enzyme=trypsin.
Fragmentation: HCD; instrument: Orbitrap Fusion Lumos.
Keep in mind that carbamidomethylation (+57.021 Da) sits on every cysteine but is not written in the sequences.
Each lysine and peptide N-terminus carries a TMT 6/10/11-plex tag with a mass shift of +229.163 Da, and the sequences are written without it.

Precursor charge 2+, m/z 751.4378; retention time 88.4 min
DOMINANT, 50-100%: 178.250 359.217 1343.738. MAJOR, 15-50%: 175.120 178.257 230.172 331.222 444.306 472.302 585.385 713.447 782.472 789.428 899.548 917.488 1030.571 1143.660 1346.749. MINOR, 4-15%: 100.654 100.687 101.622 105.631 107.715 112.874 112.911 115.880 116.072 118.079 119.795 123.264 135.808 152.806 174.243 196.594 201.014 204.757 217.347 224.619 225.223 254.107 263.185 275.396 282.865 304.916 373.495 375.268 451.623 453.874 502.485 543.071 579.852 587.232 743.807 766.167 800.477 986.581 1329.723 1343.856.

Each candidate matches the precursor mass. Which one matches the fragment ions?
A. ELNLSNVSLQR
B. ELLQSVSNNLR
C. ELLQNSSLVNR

B

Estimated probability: 99%
Annotation: 359.217 = b1; 1143.660 = y10; 230.172 = cleaved tag; 472.302 = b2; 713.447 = b4; 585.385 = b3; 175.120 = y1; 1030.571 = y9; 789.428 = y7; 917.488 = y8; 331.222 = a1; 899.548 = b6; 782.472 = b5-H2O; 444.306 = a2; 800.477 = b5; 986.581 = b7